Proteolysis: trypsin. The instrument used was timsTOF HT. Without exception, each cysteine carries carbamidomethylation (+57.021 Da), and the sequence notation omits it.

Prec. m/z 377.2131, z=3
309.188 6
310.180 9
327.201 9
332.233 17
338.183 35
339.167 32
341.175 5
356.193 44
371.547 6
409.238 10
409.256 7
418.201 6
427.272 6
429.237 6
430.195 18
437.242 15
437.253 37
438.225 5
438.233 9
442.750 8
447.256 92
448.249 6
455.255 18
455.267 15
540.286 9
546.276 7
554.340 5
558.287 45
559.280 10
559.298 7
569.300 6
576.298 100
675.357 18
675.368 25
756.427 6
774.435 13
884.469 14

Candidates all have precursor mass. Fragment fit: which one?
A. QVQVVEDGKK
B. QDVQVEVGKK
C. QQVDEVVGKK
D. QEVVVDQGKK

The answer is A.

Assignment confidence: secure
Peak labels:
332.233  y3
447.256  y4
576.298  y5
675.368  y6
774.435  y7
356.193  b3
558.287  y5-18
756.427  y7-18
442.750  y8-18^2+
339.167  b3-17
437.253  b4-18
438.233  b4-17
327.201  int(VQV)
430.195  int(EDGK)